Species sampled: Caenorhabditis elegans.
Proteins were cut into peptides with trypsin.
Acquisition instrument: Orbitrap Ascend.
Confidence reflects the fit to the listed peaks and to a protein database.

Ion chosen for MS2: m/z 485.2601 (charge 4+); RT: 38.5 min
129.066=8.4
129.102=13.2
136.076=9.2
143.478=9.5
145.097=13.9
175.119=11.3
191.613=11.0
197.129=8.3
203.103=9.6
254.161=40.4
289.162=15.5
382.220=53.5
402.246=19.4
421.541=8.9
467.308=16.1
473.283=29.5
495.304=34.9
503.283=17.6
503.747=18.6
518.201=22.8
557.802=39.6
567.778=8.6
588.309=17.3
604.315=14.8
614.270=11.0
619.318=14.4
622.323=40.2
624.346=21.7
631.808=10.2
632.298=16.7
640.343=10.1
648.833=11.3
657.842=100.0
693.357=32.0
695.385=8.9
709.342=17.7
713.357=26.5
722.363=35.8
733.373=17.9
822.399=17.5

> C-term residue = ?
Arginine, symbol R.

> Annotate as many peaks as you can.
175.119 y1+, 289.162 y2+, 402.246 y3+, 473.283 y4+, 588.309 y5+, 557.802 y9++, 622.323 y10++, 657.842 y11++, 722.363 y12++, 254.161 b2+, 382.220 b3+, 191.613 b3++, 495.304 b4+, 624.346 b5+, 695.385 b6+, 619.318 b10++, 733.373 b12++, 648.833 y11-H2O++, 713.357 y12-H2O++, 467.308 a4+

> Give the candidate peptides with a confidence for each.
RPQIEAQ[Deamidated]QRELDALNR
Conf.: very likely, 90%
Runners-up: RPQIEAQQ[Deamidated]RELDALNR - long shot, 5%

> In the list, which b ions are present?
b2, b3, b4, b5, b6, b10 and b12.

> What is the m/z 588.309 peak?
The ion y5+ gives the peak at m/z 588.309; it corresponds to the last 5 residues (DALNR), charge 1+.

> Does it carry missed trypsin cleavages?
Uncut after R9; total 1.

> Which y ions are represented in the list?
y1, y2, y3, y4, y5, y9, y10, y11 and y12.